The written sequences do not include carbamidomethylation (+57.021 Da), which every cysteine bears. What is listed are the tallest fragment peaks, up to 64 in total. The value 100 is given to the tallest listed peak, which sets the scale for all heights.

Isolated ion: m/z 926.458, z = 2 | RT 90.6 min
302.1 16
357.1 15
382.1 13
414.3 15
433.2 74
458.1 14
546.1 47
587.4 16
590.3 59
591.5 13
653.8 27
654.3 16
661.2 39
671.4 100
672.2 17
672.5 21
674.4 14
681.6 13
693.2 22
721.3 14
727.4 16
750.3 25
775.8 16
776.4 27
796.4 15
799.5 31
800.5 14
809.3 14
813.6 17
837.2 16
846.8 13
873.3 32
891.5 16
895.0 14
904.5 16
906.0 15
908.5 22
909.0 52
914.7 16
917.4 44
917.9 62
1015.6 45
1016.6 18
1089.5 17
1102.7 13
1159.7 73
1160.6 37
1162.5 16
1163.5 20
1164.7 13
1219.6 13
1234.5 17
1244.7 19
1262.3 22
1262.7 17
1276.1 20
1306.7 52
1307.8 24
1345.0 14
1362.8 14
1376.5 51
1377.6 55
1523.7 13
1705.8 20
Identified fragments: b(3) (302.1), b(4) (433.2), b(5) (546.1), y(12)²⁺ (653.8), y(6) (671.4), b(6) (693.2), b(7) (750.3), y(7) (799.5), y(7) isotope (800.5), b(8) (837.2), parent-H2O²⁺ (917.9), y(9) (1015.6), y(9) isotope (1016.6), y(10) (1102.7), y(11) (1159.7), y(11) isotope (1160.6), b(11)-H2O (1163.5), b(11)-H2O isotope (1164.7), y(12) (1306.7), y(12) isotope (1307.8), b(16) (1705.8)
Best candidate: (fo)-ASDMLFGSSEKPSVQLK, probability 90%
Modified residues: formylation on the N-terminus; Formula: C80H130N20O28S; Calculated mass: 1850.9084 Da; Bonds covered: 9 of 16; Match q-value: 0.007; Source protein: Uncharacterized protein (AB1Y20_018840, A0AB34JQK4); Location: 103-119; Measured neutral mass: 1850.901 Da

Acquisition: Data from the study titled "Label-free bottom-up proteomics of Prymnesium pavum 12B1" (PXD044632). Taxonomy: Prymnesium parvum. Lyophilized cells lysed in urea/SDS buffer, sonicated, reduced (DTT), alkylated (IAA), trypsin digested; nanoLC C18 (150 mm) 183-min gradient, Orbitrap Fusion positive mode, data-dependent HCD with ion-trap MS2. Experimental condition: strain: 12B1; material: lyophilized cell pellet; extract: tryptic peptides (urea/SDS lysate). Peptides were generated by digestion with trypsin. Instrument and fragmentation method: Orbitrap Fusion, CID. MS2 resolution: low (0.5 m/z tolerance).